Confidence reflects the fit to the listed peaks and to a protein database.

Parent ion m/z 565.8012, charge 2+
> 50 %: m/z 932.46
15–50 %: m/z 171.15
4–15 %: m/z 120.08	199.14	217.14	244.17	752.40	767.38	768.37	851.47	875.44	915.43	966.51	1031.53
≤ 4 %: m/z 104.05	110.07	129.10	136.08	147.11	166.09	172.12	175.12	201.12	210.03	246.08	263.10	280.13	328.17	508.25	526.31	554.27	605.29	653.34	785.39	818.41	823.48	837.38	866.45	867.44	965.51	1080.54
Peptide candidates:
1. VVGGGRPEVNF 0.99
Theoretical neutral mass: 1129.5880 Da
Matched intensity: 77%
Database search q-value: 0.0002
Precursor neutral mass: 1129.588 Da
Order not shown by the fragments: G5-R6, P7-E8
Assignments:
120.08 Imm-F
166.09 y1+
171.15 a2+
199.14 b2+
263.10 y2-NH3+
280.13 y2+
328.17 internal-GGGR
526.31 b6+
605.29 y5+
752.40 b8+
818.41 y7+
823.48 a9+
851.47 b9+
875.44 y8+
915.43 y9-NH3+
932.46 y9+
965.51 b10+
1031.53 y10+

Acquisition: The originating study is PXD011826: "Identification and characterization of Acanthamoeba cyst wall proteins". Sample: Acanthamoeba castellanii str. Neff. Conditions of this sample: strain: Neff; material: purified mature cyst walls. Digestion was done with trypsin.